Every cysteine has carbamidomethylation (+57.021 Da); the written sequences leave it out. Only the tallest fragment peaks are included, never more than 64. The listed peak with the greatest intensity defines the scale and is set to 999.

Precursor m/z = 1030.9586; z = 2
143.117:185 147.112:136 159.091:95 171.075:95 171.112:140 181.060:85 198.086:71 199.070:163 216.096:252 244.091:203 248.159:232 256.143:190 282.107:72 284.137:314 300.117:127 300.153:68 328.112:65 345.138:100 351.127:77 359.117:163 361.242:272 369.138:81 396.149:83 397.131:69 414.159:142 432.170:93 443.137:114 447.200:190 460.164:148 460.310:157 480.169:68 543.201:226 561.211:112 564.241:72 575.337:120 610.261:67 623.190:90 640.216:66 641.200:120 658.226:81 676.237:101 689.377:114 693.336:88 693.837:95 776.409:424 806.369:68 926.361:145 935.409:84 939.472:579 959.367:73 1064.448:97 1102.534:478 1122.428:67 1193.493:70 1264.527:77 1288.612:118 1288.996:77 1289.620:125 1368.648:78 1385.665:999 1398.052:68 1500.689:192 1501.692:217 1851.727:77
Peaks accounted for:
mz,ion
147.112,y1 +K
248.159,y2 +T
361.242,y3 +L
460.310,y4 +V
575.337,y5 +D
689.377,y6 +N
776.409,y7 +S
939.472,y8 +Y
1102.534,y9 +Y
1288.612,y10 +W
1385.665,y11 +P
693.336,y11++
1500.689,y12 +D
432.170,b4
561.211,b5 +E
676.237,b6 +D
959.367,b8 +PW
1122.428,b9 +Y
1368.648,y11-NH3
806.369,y13-H2O++
199.070,b2-H2O
300.117,b3-H2O
414.159,b4-H2O
543.201,b5-H2O
658.226,b6-H2O
198.086,int. TN-H2O
216.096,int. TN
244.091,int. NE
256.143,int. PW-CO
284.137,int. PW
345.138,int. TNE
359.117,int. NED
447.200,int. PWY
460.164,int. TNED
480.169,int. YSND
610.261,int. PWYY
159.091,immonium W
693.837,y11++ 13C
1289.620,y10 13C
1501.692,y12 13C
Top candidate: ESTNEDPWYYSNDVLTK
How sure: secure
Mods: none | Molecular formula: C91H129N21O34 | Calculated mass: 2059.9011 Da | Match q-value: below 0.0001 | Source protein: Neoverrucotoxin subunit beta-like (LOC115571480, A0A671Y352) | Residues: 437-453 | Protein's organism: Sparus aurata | Order not shown by the fragments: E1-N4

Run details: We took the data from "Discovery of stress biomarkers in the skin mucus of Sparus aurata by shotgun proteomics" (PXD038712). Species: Sparus aurata. Experimental condition: material: skin mucus; treatment: hypoxia. Proteolysis was carried out with trypsin. The instrument used was Q Exactive.